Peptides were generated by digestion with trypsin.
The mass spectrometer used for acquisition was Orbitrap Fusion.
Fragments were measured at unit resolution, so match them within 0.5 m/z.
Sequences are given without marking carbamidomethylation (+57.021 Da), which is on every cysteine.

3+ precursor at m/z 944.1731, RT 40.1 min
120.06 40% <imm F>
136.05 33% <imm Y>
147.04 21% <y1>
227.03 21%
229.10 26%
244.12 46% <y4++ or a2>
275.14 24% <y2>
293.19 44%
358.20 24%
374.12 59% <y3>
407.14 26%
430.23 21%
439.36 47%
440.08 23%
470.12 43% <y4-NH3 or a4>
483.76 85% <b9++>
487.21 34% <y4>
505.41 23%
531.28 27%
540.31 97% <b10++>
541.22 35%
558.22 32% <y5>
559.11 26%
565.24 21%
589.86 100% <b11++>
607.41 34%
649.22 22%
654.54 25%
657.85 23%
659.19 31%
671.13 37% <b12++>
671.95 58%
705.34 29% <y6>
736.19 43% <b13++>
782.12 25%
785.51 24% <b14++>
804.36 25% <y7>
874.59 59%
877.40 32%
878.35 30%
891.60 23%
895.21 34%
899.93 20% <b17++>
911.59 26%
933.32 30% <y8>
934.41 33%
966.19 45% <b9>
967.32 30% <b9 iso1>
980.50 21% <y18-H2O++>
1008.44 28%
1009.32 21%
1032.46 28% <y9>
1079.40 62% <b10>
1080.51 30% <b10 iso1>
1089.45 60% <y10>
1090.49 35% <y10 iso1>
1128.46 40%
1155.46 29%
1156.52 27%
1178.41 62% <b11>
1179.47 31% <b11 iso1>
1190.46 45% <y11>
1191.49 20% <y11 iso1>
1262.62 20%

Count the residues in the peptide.
Number of residues: 26.

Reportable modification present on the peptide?
No reportable modification.

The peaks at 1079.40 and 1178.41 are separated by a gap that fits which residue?
For a gap of 99.01, the match is valine (V), with residue mass 99.07.

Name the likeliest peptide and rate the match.
DRPEGSPNLLVYEVATGVEVFAIVQK, 99%